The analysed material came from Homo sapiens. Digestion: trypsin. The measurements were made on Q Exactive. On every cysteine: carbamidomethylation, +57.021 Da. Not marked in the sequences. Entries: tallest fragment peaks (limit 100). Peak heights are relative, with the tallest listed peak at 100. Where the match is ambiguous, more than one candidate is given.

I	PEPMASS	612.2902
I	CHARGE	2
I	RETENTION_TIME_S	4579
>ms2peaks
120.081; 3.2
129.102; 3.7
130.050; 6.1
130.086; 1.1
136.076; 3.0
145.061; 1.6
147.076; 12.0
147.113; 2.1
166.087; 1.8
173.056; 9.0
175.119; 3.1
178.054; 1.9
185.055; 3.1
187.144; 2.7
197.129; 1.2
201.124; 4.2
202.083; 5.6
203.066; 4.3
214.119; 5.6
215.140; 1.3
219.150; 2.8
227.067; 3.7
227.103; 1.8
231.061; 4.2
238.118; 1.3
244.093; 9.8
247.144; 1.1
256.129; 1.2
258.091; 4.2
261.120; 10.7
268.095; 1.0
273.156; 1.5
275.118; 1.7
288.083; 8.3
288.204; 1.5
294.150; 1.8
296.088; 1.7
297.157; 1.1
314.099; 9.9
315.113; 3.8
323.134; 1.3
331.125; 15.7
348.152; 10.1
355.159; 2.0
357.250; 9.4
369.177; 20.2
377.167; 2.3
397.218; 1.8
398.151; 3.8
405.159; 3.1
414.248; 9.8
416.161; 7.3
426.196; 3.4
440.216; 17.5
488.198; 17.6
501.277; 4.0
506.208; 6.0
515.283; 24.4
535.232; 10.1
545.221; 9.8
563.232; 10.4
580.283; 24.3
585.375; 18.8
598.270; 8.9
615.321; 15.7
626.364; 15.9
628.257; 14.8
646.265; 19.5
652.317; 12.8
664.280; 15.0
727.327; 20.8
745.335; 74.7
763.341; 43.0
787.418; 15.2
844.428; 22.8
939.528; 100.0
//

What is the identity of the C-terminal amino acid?
Glutamine [Q].

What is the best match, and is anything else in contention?
TGPCFTVISNQ
How sure: 99%

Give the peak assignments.
120.081: immonium F
130.050: y1-17
147.076: y1
238.118: b3-18
244.093: y2-17
256.129: b3
261.120: y2
315.113: int GPC
331.125: y3-17
348.152: y3
398.151: b4-18
405.159: int PCF
416.161: b4
506.208: int PCFT
535.232: a5
545.221: b5-18
563.232: b5
646.265: b6-18
664.280: b6
745.335: b7-18
763.341: b7

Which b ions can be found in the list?
b3, b4, b5, b6 and b7.

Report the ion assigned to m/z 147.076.
Ion y1 is the peak at m/z 147.076: the last residue (Q), charge 1+.